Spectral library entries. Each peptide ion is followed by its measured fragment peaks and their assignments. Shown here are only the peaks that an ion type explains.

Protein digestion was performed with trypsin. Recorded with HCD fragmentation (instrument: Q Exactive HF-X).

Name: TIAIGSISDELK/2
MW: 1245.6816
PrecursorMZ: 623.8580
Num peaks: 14
129.104 12 y1-H2O+
147.115 7 y1+
187.147 100 a2+
215.142 53 b2+
258.148 4 internal-IGS
260.200 4 y2+
286.180 38 b3+
389.245 4 y3+
591.307 9 y5+
704.390 4 y6+
791.422 7 y7+
848.447 49 y8+
961.534 17 y9+
1032.569 46 y10+
Chance of being right: 99%